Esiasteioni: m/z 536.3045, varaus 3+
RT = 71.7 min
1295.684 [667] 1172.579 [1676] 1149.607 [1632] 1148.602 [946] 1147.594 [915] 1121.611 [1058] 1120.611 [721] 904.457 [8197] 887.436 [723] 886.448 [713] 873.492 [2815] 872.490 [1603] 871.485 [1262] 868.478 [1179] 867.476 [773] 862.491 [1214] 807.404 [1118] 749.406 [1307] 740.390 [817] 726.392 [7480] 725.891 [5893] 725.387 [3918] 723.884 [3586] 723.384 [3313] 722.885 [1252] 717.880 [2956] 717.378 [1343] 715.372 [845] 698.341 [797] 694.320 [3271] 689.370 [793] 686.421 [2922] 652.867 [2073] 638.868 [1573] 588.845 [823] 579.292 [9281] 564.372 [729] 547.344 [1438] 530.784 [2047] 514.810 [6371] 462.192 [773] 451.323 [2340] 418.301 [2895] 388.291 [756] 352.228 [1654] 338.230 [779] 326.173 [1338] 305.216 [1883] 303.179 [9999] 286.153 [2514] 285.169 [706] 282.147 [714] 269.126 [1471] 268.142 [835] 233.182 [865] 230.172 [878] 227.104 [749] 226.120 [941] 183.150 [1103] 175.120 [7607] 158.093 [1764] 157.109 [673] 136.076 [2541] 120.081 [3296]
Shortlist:
1. [TMTpro]-LERPLDFEQR (0.99)
Modified residues: a TMTpro tag on the N-terminus; Monoisotopic mass: 1605.8799 Da; Error: +7.3 ppm; Intensity explained: 53%; Bonds covered: 8 of 9; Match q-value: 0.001; Protein: Protocadherin-16 (Dchs1, E9PVD3); Position in protein: 310-319; Organism: Mus musculus; Residues the ladder does not order: F7-E8
Fragment matches: {"303.18": "y2", "579.29": "y4", "904.46": "y7", "175.12": "y1", "514.81": "b6 2+", "120.08": "imm(F)", "694.32": "y5", "686.42": "b3-NH3", "418.30": "b1", "286.15": "y2-NH3", "652.87": "b8 2+", "530.78": "y8 2+", "305.22": "tag ion", "158.09": "y1-NH3", "1172.58": "y9-NH3", "352.23": "b3 2+", "547.34": "b2", "326.17": "int PLD", "807.40": "y6", "887.44": "y7-NH3", "886.45": "y7-H2O", "285.17": "y2-H2O", "157.11": "y1-H2O"}

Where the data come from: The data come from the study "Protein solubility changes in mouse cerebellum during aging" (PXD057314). The sample is from Mus musculus. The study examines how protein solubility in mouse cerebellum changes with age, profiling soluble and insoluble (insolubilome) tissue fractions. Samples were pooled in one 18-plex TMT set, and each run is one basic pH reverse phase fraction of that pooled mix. The sample: run type: fraction series; material: cerebellum; fraction: 64. The protease here was trypsin. Peptides were fragmented with HCD and the spectra were recorded on Orbitrap Exploris 480.